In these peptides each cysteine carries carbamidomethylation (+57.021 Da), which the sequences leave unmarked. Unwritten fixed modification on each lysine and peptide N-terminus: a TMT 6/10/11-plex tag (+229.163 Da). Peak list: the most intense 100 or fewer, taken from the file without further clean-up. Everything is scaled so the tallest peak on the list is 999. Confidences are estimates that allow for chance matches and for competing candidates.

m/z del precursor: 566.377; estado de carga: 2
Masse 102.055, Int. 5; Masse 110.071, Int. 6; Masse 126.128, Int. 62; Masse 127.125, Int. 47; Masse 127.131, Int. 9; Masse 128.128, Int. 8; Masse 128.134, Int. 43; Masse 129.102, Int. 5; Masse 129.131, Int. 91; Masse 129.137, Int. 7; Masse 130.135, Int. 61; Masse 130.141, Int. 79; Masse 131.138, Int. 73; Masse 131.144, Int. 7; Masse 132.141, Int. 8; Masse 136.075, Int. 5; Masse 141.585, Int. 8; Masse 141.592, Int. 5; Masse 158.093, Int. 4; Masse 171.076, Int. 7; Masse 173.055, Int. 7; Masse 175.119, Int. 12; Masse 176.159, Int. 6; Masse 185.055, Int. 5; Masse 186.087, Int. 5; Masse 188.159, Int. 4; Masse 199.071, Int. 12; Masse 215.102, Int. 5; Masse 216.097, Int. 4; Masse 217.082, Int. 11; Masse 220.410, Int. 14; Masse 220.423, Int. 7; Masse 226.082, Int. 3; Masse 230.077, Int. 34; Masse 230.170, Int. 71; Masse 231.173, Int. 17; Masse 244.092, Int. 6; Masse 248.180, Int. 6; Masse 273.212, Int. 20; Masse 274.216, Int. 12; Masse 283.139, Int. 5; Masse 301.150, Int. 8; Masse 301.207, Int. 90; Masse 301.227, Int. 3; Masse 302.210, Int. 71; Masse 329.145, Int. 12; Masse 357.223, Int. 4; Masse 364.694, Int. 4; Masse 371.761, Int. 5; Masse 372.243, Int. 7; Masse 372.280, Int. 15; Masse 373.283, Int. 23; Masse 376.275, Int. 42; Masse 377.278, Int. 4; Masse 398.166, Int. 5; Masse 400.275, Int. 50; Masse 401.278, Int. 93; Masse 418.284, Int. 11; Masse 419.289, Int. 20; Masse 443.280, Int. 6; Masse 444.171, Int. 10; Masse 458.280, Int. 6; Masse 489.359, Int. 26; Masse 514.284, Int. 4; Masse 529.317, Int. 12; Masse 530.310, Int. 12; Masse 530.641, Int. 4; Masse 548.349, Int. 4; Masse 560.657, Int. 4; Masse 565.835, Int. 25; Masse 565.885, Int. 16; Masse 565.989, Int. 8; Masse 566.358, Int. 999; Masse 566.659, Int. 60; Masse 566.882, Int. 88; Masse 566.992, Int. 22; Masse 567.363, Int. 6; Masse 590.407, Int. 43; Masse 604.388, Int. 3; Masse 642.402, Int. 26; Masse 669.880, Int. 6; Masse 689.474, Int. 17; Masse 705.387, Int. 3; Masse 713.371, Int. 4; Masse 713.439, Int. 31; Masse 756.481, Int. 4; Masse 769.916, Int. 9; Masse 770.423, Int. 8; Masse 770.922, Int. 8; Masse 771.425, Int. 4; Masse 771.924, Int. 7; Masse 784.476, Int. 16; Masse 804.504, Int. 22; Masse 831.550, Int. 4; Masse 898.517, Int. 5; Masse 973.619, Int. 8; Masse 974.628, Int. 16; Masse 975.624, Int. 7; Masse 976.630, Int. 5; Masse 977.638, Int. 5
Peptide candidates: {"AAASLLK": 0.99}
PTMs: only the fixed ones | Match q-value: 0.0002 | Observed mass: 1130.739 Da | Order taken from the database: none
Labelled peaks: 126.128 reporter; 127.125 reporter; 127.131 reporter; 128.128 reporter; 128.134 reporter; 129.131 reporter; 129.137 reporter; 130.135 reporter; 130.141 reporter; 131.138 reporter; 131.144 reporter; 132.141 reporter M+1; 230.170 intact tag; 231.173 intact tag M+1; 273.212 a1; 301.207 b1; 372.243 b2; 376.275 y1; 377.278 y1 M+1; 443.280 b3; 489.359 y2; 530.310 b4; 689.474 y4; 756.481 b6; 831.550 y6
Another precursor seems to contribute: IDALAANES (2+, m/z 566.81): 458.280 b2; 529.317 b3; 642.402 b4; 713.439 b5; 784.476 b6; 898.517 b7

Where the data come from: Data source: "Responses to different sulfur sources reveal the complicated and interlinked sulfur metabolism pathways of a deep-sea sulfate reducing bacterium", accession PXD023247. Source organism: Oceanidesulfovibrio marinus. Sample details: run type: fraction series; strain: CS1; material: cells. The digestion used trypsin. These are HCD spectra acquired on Q Exactive Plus.